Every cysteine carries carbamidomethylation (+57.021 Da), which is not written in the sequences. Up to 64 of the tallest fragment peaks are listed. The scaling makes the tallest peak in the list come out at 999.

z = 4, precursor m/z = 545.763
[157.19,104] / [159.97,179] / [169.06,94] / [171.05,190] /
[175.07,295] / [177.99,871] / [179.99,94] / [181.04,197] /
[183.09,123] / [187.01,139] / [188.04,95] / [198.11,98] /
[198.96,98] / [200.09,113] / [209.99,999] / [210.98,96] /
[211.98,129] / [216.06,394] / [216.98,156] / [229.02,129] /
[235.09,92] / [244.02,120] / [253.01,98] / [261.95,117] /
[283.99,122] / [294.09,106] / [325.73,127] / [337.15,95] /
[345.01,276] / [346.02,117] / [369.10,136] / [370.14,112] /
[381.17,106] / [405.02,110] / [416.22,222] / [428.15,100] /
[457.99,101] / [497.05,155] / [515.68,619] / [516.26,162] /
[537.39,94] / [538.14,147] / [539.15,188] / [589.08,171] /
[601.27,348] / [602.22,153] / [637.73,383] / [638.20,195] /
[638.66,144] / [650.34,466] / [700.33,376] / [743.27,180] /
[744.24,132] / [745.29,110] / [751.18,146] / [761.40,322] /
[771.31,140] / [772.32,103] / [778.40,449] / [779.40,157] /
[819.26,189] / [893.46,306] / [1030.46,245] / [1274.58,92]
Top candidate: SQTNLDSCPFHDQPHLKR (prob. 0.99)
Modified residues: only the fixed ones; Backbone bonds with an ion: 9 of 17; Stretches of unproven order: S1-Q2, T3-D6, S7-C8, P9-F10, P14-H15, L16-K17
Peak identities:
* 175.07 = y1
* 198.11 = b2-H2O
* 216.06 = b2
* 325.73 = y5²⁺
* 416.22 = y3
* 515.68 = y8²⁺
* 589.08 = b15³⁺ or y9²⁺
* 637.73 = y10²⁺
* 650.34 = y5
* 761.40 = y12²⁺
* 778.40 = y6
* 779.40 = y6 isotope
* 893.46 = y7
* 1030.46 = y8
* 1274.58 = y10

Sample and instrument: Proteins were proteolysed with trypsin. Which fragmentation method? HCD. MS2 resolution: low (0.5 m/z tolerance).